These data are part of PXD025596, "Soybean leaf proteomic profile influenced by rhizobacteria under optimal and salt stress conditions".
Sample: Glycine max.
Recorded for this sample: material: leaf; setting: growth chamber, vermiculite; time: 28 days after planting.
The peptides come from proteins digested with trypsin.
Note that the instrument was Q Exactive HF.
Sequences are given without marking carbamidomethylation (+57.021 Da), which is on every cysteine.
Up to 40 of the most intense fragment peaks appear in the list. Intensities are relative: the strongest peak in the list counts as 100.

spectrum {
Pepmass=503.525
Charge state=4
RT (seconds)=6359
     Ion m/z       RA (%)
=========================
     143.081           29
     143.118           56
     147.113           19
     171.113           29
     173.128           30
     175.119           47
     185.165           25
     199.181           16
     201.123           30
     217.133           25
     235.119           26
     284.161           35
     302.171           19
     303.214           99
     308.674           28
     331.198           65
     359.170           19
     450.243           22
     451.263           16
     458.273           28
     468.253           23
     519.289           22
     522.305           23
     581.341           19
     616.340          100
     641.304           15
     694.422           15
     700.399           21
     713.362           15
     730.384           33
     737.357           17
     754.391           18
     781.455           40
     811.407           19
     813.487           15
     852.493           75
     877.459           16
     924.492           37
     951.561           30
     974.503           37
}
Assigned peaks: 175.119 [y1 +R]; 303.214 [y2 +K]; 519.289 [y4 +TD]; 616.340 [y5 +P]; 308.674 [y5^2]; 730.384 [y6 +N]; 877.459 [y7 +F]; 974.503 [y8 +P]; 171.113 [b2 +LG]; 924.492 [b8]; 713.362 [y6-NH3]; 143.118 [a2]; 359.170 [internal PFN]
Call: LGIQEVHFLPFNPTDKR (confidence 99%)
Modifications: none
Molecular formula: C93H143N25O25
Calculated monoisotopic mass: 2010.0687 Da
Share of listed intensity explained: 43%
Backbone bonds with an ion: 9 of 16
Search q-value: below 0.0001
Order taken from the database: L1-G2, I3-F8, T14-D15